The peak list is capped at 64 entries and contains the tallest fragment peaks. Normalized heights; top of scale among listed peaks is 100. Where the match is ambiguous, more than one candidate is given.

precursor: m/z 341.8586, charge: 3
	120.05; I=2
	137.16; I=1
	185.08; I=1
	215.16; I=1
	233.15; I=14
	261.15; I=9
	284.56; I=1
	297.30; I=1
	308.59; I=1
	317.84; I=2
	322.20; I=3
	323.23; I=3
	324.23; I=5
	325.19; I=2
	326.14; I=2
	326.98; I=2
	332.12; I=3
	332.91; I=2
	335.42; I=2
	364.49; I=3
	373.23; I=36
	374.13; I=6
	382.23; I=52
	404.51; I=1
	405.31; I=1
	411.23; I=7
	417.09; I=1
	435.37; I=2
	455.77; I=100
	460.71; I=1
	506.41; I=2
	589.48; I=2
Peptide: IFEQALHR(+10.01)
Confidence in the match: very strong
Modified residues: a heavy SILAC label on R8
Precursor error: +0.3 ppm
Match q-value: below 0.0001
Protein match: Uncharacterized protein (NWMN_0503, A0A0H3KEL6)
Residues: 147-154
Protein's organism: Staphylococcus aureus
Observed mass: 1022.554 Da
Peaks accounted for: a2 (233.15), b2 (261.15), y5^2 (317.84), y2 (322.20), y6-H2O^2 or b3-NH3 (373.23), y6^2 (382.23), b7-H2O^2 (411.23), y3 (435.37), y7^2 (455.77), y4 (506.41)

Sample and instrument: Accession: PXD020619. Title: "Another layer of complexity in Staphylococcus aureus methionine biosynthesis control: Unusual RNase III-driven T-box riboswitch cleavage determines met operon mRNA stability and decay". Sample organism: Staphylococcus aureus subsp. aureus str. Newman. Proteolysis was carried out with trypsin. Ion dissociation was performed by CID. Fragment masses are of low resolution, good to about 0.5 m/z.